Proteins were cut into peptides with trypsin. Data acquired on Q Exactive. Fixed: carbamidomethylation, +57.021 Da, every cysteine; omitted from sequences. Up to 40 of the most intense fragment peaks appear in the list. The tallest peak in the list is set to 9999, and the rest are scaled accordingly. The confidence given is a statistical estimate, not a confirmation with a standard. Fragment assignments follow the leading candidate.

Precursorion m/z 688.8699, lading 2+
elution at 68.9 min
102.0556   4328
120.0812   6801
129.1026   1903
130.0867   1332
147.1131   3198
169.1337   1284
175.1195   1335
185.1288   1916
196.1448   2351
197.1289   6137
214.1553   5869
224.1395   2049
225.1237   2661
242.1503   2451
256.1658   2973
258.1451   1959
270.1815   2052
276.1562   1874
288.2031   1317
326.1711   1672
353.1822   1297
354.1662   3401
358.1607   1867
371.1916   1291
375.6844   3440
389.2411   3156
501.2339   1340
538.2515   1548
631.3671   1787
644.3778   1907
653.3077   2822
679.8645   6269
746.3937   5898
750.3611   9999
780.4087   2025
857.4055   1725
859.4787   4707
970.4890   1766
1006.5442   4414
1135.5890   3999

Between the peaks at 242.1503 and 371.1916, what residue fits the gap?
Here the gap is 129.0413, a match for glutamate (E) with its residue mass of 129.0426.

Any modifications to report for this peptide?
No, none to report.

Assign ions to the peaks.
mz,ion
147.1131,y(1)+ +K
276.1562,y(2)+ +E
389.2411,y(3)+ +L
859.4787,y(7)+
1006.5442,y(8)+ +F
1135.5890,y(9)+ +E
242.1503,b(2)+ +QL
371.1916,b(3)+ +E
129.1026,y(1)-H2O+
130.0867,y(1)-NH3+
258.1451,y(2)-H2O+
224.1395,b(2)-H2O+
225.1237,b(2)-NH3+
353.1822,b(3)-H2O+
354.1662,b(3)-NH3+
501.2339,b(4)-NH3+
857.4055,b(7)-H2O+
970.4890,b(8)-H2O+
214.1553,a(2)+
679.8645,prec-H2O++
358.1607,int LDE
102.0556,imm E
120.0812,imm F

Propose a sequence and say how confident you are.
QLEFLDEILEK - almost certain

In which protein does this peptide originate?
DNA-binding protein (GPY51_17440, A0A6L9JMI1), residues 21 to 31.